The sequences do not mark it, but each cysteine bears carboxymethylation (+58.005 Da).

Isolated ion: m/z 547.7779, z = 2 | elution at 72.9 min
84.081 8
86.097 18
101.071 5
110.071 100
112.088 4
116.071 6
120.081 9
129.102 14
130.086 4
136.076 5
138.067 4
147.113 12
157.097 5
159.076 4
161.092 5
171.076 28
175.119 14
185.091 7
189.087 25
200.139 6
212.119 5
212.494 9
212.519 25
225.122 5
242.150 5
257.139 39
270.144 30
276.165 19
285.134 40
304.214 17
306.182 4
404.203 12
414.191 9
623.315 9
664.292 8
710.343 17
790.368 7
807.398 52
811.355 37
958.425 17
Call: STVPSGFNSAK - near certain, 99%
Modified residues: none; Elemental formula: C47H75N13O17; Calculated mass: 1093.5404 Da; Mass error: +0.8 ppm; Taxon: Callithrix jacchus; Neutral mass: 1093.541 Da
Annotated peaks:
84.081 8 K-NH3 immonium
86.097 18 none
101.071 5 none
110.071 100 none
112.088 4 none
116.071 6 none
120.081 9 F immonium
129.102 14 y1-H2O
130.086 4 y1-NH3
136.076 5 none
138.067 4 none
147.113 12 y1
157.097 5 none
159.076 4 none
161.092 5 a2
171.076 28 b2-H2O
175.119 14 none
185.091 7 none
189.087 25 b2
200.139 6 y2-H2O
212.119 5 none
212.494 9 none
212.519 25 none
225.122 5 none
242.150 5 none
257.139 39 none
270.144 30 b3-H2O
276.165 19 none
285.134 40 none
304.214 17 none
306.182 4 none
404.203 12 y8++
414.191 9 none
623.315 9 y6
664.292 8 none
710.343 17 y7
790.368 7 b8
807.398 52 y8
811.355 37 none
958.425 17 none

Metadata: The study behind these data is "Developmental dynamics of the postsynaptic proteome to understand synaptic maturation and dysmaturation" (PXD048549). Species listed for the study: Callithrix jacchus and Mus musculus. Conditions of this sample: health: normal; time: adult; extract: postsynaptic density fraction. For digestion, trypsin was used. Instrument and fragmentation method: Q Exactive HF-X, HCD.